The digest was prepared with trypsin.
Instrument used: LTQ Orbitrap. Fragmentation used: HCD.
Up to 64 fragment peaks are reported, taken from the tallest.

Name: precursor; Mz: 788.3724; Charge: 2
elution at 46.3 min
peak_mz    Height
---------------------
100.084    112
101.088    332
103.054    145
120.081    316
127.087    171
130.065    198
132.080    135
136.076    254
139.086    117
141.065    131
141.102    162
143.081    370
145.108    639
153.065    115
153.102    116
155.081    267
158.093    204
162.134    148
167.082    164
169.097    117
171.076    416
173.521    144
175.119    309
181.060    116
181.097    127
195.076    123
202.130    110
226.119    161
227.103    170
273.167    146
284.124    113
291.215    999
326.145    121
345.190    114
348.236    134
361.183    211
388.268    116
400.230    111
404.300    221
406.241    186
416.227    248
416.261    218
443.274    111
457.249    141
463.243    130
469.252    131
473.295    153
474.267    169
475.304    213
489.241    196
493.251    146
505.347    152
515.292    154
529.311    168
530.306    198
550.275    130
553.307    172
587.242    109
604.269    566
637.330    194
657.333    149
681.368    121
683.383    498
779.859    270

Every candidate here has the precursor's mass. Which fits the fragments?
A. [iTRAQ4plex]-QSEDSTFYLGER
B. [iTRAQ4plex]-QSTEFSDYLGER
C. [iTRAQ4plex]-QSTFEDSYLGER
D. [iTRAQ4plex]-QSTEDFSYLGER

A. Matched b and y ions: 7 for A, 5 for B, 5 for C and 5 for D.

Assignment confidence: almost certain, 99%
Fragment ions: 145.108: tag ion, 604.269: b4, 120.081: immonium F, 175.119: y1, 779.859: precursor-17^2, 136.076: immonium Y, 361.183: y3, 158.093: y1-17, 489.241: b3, 637.330: y5, 474.267: y4, 273.167: b1, 587.242: b4-17